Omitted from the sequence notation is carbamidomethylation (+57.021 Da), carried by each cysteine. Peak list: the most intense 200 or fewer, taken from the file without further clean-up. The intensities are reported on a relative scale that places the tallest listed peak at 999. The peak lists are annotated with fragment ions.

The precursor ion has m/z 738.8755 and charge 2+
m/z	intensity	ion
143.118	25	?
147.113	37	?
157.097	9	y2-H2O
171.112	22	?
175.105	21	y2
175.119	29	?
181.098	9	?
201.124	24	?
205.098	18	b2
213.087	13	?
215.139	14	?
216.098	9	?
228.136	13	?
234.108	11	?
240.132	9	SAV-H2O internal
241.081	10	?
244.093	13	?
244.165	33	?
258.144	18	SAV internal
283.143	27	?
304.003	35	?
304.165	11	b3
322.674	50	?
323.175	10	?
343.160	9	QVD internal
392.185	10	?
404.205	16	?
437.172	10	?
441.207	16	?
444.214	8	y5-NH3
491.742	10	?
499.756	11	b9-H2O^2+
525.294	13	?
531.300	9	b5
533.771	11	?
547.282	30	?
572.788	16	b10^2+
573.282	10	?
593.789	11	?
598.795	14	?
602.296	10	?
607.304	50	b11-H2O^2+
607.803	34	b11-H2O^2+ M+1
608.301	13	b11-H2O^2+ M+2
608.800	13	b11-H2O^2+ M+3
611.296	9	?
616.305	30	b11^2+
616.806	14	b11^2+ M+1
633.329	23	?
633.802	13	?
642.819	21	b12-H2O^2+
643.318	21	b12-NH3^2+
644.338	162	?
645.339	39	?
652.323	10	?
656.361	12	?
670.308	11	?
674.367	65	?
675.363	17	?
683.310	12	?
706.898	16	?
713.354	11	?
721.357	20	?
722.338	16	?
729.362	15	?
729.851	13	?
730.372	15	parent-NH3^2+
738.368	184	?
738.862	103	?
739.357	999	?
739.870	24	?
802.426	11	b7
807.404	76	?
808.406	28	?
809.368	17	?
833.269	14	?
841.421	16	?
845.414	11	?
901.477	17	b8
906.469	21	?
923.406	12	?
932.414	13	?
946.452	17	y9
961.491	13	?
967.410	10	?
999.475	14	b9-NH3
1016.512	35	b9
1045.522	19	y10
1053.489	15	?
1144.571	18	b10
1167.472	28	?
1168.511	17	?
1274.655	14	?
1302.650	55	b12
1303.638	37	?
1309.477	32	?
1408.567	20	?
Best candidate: FGVQVDRVDQSAVG
Certainty: 0.99
Modified residues: none
Elemental formula: C63H101N19O22
Calculated monoisotopic mass: 1475.7369 Da
Intensity explained: 17%
Bond coverage: 10 of 13
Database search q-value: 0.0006
Source protein: Src substrate cortactin (CTTN, Q1RMR3)
Species: Bos taurus
Peptide ends: one end was not made by the enzyme
Stretches of unproven order: F1-G2, D6-R7, V13-G14

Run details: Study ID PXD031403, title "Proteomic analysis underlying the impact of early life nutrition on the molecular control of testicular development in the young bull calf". Sample species: Bos taurus. Sample conditions: material: testes parenchyma. The sample was digested using trypsin. MS/MS on Q Exactive, fragmentation by HCD.